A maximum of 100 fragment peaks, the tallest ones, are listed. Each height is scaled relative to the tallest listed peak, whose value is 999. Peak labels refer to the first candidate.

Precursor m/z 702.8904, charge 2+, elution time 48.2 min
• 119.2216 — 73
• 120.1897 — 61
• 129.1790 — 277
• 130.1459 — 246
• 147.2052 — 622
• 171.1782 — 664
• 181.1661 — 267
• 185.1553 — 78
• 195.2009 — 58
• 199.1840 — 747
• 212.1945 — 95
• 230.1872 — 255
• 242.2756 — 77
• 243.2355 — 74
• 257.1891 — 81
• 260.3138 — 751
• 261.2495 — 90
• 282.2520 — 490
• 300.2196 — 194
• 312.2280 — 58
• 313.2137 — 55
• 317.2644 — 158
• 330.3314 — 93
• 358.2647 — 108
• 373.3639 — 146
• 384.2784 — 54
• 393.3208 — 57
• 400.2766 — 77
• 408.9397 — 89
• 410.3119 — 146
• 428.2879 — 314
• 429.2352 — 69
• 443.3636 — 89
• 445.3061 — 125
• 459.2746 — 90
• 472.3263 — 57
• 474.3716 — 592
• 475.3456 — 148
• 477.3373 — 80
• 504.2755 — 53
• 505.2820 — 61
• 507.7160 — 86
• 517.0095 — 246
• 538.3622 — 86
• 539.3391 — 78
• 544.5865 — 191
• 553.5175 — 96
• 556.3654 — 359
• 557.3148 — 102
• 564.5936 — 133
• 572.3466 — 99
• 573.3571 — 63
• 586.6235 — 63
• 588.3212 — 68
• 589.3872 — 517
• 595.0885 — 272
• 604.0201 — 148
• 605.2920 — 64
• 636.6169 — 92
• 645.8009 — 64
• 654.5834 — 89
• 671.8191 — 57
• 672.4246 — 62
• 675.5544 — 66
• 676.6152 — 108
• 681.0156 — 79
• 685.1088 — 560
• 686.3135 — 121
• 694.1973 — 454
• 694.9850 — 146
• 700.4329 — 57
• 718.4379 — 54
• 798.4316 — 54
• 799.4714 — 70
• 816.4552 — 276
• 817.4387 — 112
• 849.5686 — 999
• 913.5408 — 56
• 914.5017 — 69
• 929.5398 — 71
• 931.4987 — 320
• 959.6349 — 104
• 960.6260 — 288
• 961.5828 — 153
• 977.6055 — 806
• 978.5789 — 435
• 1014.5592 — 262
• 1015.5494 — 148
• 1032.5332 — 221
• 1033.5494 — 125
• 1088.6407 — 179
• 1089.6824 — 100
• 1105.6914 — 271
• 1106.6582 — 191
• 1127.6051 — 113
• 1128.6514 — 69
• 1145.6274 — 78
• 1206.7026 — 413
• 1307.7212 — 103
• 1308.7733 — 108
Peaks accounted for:
1307.72: y11
686.31: b6-NH3
Ranking:
#1 PTTQQFIDTIIK | low, 60%
Observed mass: 1403.766 Da

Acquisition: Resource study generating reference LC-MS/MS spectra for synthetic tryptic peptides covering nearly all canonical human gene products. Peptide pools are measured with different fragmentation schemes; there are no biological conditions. Recorded for this sample: run type: standard. The fragments were produced by HCD. The sample consists of synthetic peptides.